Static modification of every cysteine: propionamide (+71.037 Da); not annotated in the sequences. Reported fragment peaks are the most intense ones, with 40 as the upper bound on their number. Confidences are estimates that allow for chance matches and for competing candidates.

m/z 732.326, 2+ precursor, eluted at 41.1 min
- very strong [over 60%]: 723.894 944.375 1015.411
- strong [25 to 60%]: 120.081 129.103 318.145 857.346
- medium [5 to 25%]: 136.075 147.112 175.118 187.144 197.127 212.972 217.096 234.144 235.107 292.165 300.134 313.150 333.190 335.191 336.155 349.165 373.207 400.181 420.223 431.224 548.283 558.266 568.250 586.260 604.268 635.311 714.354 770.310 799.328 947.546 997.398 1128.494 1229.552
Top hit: FSTIASSYEECR (confidence 0.99)
Modified residues: only the fixed ones; Elemental formula: C62H94N16O23S; Theoretical neutral mass: 1462.6398 Da; Explained intensity: 51%; Cleavages seen: 8 of 11; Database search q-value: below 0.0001; Order taken from the database: F1-S2, Y8-E10
Identified fragments:
ion	m/z
imm. F	120.081
imm. Y	136.075
y1	175.118
b2-H2O	217.096
b2	235.107
b3-H2O	318.145
b3	336.155
y2	349.165
STIA internal	373.207
b4-H2O	431.224
y5	770.310
y6	857.346
y7	944.375
y8-H2O	997.398
y8	1015.411
y9	1128.494
y10	1229.552

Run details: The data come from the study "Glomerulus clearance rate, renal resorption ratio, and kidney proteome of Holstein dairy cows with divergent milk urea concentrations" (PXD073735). Species: Bos taurus. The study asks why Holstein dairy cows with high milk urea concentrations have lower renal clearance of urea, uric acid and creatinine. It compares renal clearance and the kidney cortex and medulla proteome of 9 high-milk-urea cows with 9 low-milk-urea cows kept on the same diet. Experimental condition: strain: German Holstein; material: kidney cortex and medulla; medium: total mixed ration, 15% crude protein. The proteins were cleaved with trypsin. Tandem mass spectra were obtained on Q Exactive HF.